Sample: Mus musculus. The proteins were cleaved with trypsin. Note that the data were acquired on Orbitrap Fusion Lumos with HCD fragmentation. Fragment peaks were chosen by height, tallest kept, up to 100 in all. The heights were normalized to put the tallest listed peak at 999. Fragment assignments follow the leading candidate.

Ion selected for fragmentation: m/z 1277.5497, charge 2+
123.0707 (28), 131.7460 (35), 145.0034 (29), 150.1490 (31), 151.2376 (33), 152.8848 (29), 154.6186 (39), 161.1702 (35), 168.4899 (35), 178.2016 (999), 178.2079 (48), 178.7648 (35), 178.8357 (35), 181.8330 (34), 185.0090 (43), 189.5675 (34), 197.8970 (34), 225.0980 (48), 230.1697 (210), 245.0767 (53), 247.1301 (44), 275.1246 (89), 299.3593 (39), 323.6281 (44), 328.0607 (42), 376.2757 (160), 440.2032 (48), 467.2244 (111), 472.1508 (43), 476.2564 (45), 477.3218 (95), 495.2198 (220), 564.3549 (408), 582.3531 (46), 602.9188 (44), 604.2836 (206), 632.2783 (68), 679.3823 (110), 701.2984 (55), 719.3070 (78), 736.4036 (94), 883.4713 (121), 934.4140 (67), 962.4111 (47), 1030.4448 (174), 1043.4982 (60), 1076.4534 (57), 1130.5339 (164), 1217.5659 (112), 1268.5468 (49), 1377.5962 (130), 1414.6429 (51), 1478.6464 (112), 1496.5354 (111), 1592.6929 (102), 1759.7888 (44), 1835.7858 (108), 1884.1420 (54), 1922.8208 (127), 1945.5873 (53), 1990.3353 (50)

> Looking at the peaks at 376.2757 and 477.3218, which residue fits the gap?
The distance between the peaks is 101.0461, which fits the residue mass of threonine (T), 101.0477.

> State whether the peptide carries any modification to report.
Yes; carbamidomethylation on C11, carbamidomethylation on C14 and a TMT 6/10/11-plex tag on K20.

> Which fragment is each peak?
y1 +K[+229.1629] 376.2757, y2 +T 477.3218, y3 +S 564.3549, y4 +D 679.3823, y5 +G 736.4036, y6 +F 883.4713, y7 +C[+57.0215] 1043.4982, y8 +S 1130.5339, y9 +S 1217.5659, y10 +C[+57.0215] 1377.5962, y11 +T 1478.6464, y12 +N 1592.6929, y14 +GW 1835.7858, y15 +S 1922.8208, y16²⁺ +H 1030.4448, b2 +DE 245.0767, b4 +LH 495.2198, b5 +H 632.2783, b6 +S 719.3070, b8 +GW 962.4111, b9 +N 1076.4534, b6-H2O 701.2984, a4 467.2244, a5 604.2836, a8 934.4140, p-H2O²⁺ 1268.5468, int HS 225.0980, int HH-CO 247.1301, int HH 275.1246, cleaved tag 230.1697

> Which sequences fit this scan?
DELHHSGWNTC[+57.0215]SSC[+57.0215]FGDSTK[+229.1629] (99%)

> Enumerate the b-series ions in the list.
b2, b4, b5, b6, b8 and b9.

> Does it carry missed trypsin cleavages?
None present.

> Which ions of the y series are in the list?
y1, y2, y3, y4, y5, y6, y7, y8, y9, y10, y11, y12, y14, y15 and y16.